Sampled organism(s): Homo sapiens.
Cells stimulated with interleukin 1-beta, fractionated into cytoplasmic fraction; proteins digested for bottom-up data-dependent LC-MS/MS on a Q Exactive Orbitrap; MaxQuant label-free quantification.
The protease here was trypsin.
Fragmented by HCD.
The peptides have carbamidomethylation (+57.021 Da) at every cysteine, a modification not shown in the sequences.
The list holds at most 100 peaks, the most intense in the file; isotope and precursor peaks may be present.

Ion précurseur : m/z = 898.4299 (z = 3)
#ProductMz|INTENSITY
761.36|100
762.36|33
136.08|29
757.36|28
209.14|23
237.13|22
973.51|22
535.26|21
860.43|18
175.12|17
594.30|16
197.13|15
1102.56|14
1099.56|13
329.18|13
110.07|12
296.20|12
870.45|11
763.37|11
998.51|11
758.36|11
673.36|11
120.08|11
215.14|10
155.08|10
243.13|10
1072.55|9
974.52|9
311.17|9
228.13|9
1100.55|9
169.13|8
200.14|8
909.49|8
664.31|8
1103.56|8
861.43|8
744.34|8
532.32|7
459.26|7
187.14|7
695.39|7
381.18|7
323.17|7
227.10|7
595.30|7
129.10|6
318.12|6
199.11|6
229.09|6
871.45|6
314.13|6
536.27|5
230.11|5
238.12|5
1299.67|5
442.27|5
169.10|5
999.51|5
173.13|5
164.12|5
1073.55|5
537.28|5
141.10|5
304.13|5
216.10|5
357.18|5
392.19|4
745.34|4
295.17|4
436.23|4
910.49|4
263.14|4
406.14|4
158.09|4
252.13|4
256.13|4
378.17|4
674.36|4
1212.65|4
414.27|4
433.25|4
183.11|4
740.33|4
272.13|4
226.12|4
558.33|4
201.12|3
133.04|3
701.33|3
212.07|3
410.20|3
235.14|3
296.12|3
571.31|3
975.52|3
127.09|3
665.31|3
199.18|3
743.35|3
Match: LTNLEEFM[+15.9949]AANNNLELVPESLCR [fairly high]
Mods: oxidation on M8 | Explained intensity: 45% | Organism: Homo sapiens | Order not fixed by the main ion series: L1-T2, E5-L14, S20-C22
Fragment annotation: 175.12 y1 | 535.26 y4 | 664.31 y5 | 761.36 y6 | 381.18 y6²⁺ | 860.43 y7 | 973.51 y8 | 1102.56 y9 | 215.14 b2 | 329.18 b3 | 442.27 b4 | 158.09 y1-NH3 | 318.12 y2-NH3 | 743.35 y6-H2O | 744.34 y6-NH3 | 197.13 b2-H2O | 311.17 b3-H2O | 187.14 a2 | 414.27 a4 | 296.12 internal PES-H2O | 314.13 internal PES | 120.08 imm. F | 133.04 imm. C(cam) | 536.27 y4 isotope | 665.31 y5 isotope | 745.34 y6-NH3 isotope | 762.36 y6 isotope | 763.37 y6 2nd isotope | 861.43 y7 isotope | 974.52 y8 isotope | 975.52 y8 2nd isotope | 1103.56 y9 isotope